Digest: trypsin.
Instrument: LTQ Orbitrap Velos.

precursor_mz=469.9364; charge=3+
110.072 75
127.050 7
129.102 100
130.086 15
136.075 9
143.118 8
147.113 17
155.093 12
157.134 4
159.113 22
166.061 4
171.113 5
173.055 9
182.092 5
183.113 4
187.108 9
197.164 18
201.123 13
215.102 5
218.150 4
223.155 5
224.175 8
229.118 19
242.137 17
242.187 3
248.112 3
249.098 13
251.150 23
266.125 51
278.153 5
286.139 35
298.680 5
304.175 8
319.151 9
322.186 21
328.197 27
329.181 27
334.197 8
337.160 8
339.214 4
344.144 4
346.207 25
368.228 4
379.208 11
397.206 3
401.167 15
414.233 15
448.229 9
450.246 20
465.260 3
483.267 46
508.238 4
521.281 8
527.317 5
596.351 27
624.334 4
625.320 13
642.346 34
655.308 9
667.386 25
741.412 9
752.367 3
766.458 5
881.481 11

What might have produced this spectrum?
KLGDLDVALHQAK
Conf.: 99%

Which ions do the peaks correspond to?
Imm-H 110.072, y1-H2O 129.102, y1-NH3 130.086, int LG-CO 143.118, y1 147.113, int LG 171.113, int GD 173.055, int DV-CO 187.108, y2-NH3 201.123, int DV 215.102, y2 218.150, int LH-CO 223.155, b2-H2O 224.175, int DL 229.118, y4(2+) 242.137, b2 242.187, int LH 251.150, int HQ 266.125, int LGD 286.139, y5(2+) 298.680, int ALH 322.186, y3-H2O 328.197, y3-NH3 329.181, y6(2+) 334.197, int HQA 337.160, int DLD 344.144, y3 346.207, int LHQ 379.208, b4-NH3 397.206, int GDLD 401.167, b4 414.233, int ALHQ 450.246, y4-H2O 465.260, y4 483.267, b5 527.317, y5 596.351, b6-H2O 624.334, b6-NH3 625.320, b6 642.346, y6 667.386, b7 741.412, y7 766.458, y8 881.481